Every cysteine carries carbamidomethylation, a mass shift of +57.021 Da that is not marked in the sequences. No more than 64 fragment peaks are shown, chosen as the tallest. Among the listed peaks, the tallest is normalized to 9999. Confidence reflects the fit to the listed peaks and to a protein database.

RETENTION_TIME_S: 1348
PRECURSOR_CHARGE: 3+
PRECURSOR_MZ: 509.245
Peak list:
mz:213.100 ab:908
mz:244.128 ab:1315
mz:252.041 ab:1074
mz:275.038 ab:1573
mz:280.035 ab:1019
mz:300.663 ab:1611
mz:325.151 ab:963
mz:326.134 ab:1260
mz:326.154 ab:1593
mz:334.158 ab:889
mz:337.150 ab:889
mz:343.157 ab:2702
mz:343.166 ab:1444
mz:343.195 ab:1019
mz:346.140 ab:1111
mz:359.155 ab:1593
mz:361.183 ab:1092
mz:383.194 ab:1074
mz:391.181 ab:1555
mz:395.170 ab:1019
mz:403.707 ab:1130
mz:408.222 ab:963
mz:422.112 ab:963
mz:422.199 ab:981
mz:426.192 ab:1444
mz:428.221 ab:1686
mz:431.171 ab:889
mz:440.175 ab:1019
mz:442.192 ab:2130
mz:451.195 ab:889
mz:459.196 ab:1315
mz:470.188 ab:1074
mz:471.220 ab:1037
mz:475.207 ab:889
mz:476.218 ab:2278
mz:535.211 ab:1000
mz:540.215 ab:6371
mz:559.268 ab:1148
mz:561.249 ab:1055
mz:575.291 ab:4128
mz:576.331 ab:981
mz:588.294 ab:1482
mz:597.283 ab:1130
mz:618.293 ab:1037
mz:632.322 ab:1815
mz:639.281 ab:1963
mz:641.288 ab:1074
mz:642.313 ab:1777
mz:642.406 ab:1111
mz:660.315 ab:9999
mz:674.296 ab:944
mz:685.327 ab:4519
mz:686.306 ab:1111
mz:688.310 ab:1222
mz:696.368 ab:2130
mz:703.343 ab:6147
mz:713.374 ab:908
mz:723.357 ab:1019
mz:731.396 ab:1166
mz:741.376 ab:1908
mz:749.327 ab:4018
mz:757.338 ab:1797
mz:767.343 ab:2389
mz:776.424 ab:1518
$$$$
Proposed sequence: VDKDTTVQVDM[+15.9949]MK
Certainty: tentative, 50%
Not ruled out: VDKDTTVQVDMM[+15.9949]K [tentative, 45%]
Explained peaks for the leading candidate: 213.100 [y3^2], 343.157 [internal QVD], 343.195 [b3], 359.155 [internal DKD], 476.218 [y12^3], 540.215 [y4], 559.268 [b5], 632.322 [a6], 639.281 [y5], 642.313 [b6-18], 660.315 [b6], 703.343 [y6-64], 741.376 [b7-18], 749.327 [y6-18], 767.343 [y6]

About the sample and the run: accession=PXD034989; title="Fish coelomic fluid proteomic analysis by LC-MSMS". Peptides were generated by digestion with trypsin. Analysis was carried out on timsTOF Pro.